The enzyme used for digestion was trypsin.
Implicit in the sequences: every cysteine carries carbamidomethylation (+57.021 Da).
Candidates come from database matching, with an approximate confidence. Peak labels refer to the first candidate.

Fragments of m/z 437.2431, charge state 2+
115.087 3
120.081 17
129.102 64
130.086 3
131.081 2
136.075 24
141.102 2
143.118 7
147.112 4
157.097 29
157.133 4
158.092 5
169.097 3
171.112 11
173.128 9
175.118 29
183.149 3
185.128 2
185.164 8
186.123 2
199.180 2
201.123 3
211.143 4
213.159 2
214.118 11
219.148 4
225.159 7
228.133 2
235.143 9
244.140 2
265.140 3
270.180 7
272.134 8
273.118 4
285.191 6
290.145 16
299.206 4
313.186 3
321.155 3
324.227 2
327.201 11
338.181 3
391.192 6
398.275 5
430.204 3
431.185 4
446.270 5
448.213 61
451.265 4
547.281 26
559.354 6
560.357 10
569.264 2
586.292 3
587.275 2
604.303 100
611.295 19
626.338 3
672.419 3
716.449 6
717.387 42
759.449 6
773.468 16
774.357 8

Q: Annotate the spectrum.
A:
y1	175.118
y2	290.145
y3	391.192
y4	448.213
y5	547.281
y6	604.303
y7	717.387
b2	157.097
b3	270.180
b4	327.201
y1-NH3	158.092
y2-H2O	272.134
y2-NH3	273.118
y4-H2O	430.204
y4-NH3	431.185
y5-H2O²⁺	265.140
y6-H2O	586.292
y6-NH3	587.275
a2	129.102
a4	299.206
int(LG-CO)	143.118
int(LG)	171.112
int(VL-CO)	185.164
int(VL)	213.159
int(GVG)	214.118

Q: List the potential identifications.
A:
1) GVLGVGTN(deam)R | very high

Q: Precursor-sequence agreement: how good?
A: By calculation the m/z is 437.2431, which means an error of +0.1 ppm.

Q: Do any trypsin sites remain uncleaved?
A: Count: 0.

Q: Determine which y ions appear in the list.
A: y1, y2, y3, y4, y5, y6 and y7.